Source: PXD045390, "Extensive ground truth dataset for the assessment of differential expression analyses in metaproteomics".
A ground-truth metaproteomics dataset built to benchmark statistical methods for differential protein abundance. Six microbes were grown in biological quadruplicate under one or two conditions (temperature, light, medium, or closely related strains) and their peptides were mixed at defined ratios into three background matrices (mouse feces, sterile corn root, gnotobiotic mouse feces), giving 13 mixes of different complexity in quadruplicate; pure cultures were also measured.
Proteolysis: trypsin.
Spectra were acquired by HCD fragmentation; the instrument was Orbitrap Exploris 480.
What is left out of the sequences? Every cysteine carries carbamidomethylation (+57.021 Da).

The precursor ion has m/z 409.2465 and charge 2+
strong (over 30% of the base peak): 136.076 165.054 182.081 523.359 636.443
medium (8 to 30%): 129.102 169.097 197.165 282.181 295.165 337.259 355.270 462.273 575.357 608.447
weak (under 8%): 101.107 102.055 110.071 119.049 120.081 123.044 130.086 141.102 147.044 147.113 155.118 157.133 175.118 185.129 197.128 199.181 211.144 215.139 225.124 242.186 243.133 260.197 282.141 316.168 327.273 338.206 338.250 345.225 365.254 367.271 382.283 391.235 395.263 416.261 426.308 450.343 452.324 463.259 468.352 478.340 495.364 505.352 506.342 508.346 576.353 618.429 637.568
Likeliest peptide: ELLAMLK
Probability: 90%
Alternative assignments: none
PTMs: none | Formula: C37H68N8O10S | Error: +0.7 ppm | Explained intensity: 11% | Backbone bonds with an ion: 5 of 6 | Precursor neutral mass: 816.478 Da | Order not fixed by the main ion series: E1-L2
Annotation: 147.113 = y1; 260.197 = y2; 391.235 = y3; 462.273 = y4; 575.357 = y5; 243.133 = b2; 129.102 = y1-H2O; 130.086 = y1-NH3; 242.186 = y2-H2O; 225.124 = b2-H2O; 338.206 = b3-H2O; 102.055 = a1; 215.139 = a2; 101.107 = imm. K